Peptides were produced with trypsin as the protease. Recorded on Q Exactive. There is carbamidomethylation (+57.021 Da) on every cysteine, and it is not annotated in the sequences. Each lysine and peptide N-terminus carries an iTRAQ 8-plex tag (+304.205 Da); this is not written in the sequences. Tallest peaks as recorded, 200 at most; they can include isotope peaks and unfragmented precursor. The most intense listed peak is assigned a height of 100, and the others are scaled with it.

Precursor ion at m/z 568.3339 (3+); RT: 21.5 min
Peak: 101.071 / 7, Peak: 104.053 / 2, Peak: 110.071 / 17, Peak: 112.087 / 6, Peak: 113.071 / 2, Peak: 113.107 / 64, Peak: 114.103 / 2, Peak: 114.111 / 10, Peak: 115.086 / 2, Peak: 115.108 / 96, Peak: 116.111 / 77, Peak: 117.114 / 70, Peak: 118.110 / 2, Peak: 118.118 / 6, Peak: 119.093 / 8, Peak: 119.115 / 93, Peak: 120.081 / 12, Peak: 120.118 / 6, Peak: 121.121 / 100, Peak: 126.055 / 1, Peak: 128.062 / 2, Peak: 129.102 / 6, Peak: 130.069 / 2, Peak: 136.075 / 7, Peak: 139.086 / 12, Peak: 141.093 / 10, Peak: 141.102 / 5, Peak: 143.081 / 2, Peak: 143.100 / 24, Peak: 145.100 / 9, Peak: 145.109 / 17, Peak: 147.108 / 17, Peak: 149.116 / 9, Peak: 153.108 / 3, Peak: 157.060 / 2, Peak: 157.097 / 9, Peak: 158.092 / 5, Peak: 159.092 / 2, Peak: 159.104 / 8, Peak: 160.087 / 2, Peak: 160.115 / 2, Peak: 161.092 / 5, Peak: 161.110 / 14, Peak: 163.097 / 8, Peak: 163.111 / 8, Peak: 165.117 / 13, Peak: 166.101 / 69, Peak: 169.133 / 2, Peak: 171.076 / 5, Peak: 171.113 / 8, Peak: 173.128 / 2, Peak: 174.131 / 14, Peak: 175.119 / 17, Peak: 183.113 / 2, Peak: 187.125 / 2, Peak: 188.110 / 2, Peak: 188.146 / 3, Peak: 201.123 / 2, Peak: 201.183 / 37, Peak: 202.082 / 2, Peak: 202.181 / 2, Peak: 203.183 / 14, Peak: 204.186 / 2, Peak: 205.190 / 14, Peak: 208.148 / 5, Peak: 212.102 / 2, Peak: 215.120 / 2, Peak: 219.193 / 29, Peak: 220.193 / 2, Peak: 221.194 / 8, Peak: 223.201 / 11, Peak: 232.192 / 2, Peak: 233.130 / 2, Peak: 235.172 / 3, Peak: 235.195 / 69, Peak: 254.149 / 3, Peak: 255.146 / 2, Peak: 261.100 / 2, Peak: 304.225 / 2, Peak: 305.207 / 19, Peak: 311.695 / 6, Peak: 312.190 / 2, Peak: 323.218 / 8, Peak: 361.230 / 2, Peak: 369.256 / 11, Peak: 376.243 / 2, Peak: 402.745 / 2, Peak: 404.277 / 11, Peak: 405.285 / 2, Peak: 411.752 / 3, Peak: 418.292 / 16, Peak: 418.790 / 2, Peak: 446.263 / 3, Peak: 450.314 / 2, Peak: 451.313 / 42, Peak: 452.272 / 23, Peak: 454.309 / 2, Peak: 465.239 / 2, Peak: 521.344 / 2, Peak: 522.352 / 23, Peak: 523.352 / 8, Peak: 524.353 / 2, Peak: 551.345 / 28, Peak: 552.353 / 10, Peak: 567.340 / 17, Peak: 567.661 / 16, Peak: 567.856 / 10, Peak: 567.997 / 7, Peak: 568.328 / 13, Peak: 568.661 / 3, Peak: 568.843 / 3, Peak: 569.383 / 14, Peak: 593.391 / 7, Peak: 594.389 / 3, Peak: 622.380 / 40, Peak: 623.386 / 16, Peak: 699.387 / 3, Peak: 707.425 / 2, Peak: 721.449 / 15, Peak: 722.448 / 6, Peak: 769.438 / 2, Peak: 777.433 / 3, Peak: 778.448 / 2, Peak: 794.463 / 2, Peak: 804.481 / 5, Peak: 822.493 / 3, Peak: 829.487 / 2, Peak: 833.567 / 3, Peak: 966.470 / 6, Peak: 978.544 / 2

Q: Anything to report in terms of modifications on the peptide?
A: No, nothing to report.

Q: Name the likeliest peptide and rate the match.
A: FVAVTSSNAAK (99%)

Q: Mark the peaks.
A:
451.313 → y1 +K
522.352 → y2 +A
593.391 → y3 +A
707.425 → y4 +N
794.463 → y5 +S
452.272 → b1 +F
551.345 → b2 +V
622.380 → b3 +A
721.449 → b4 +V
822.493 → b5 +T
777.433 → y5-NH3
804.481 → b5-H2O
978.544 → b7-H2O
568.328 → prec+++
305.207 → cleaved tag
113.107 → reporter ion
114.103 → reporter ion
114.111 → reporter ion
115.108 → reporter ion
116.111 → reporter ion
117.114 → reporter ion
118.110 → reporter ion
118.118 → reporter ion
119.115 → reporter ion
120.118 → reporter ion
121.121 → reporter ion
523.352 → y2 isotope
524.353 → y2 2nd isotope
552.353 → b2 isotope
568.661 → prec+++ isotope
623.386 → b3 isotope
722.448 → b4 isotope